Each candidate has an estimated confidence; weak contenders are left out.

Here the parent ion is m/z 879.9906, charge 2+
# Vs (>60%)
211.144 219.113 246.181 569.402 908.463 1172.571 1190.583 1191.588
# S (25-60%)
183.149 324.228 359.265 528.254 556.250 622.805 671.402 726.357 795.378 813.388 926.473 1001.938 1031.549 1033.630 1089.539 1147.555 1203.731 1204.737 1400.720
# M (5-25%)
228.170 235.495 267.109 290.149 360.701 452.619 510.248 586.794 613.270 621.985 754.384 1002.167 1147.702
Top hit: FAAEHGLSIYTPLIVK
Est. probability: 99%
Modifications: none | Formula: C84H131N19O22 | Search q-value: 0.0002 | Protein: 2,3,4,5-tetrahydropyridine-2,6-dicarboxylate N-succinyltransferase (dapD, Q8KAA7) | Location: 254-269 | Cleavage: one end was not made by the enzyme
Annotated peaks: int PL (211.14); b(11)-18 (1172.57); y(5) (569.40); y(2) (246.18); b(9)-18 (908.46); b(11) 13C (1191.59); b(11) (1190.58); b(2) (219.11); b(9) (926.47); b(8)-18 (795.38); int PL-28 (183.15); b(10) (1089.54); y(11) 13C (1204.74); b(13) (1400.72); b(8) (813.39); y(3) (359.27); y(9) (1033.63); y(11) (1203.73); a(5) (528.25); b(5) (556.25); b(7) (726.36); int PLI (324.23); b(3) (290.15); b(6) (613.27); b(11)-18^2 (586.79); int EH (267.11); y(2)-18 (228.17)

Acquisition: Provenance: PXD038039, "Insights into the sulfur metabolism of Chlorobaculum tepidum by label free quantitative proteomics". Sample from Chlorobaculum tepidum TLS. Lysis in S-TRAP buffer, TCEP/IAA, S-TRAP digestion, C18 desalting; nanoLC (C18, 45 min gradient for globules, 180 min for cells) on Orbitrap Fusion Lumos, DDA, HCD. Sample details: material: whole cell lysate; time: 40 hours post incubation. Digest: trypsin. MS2 fragmentation method: HCD.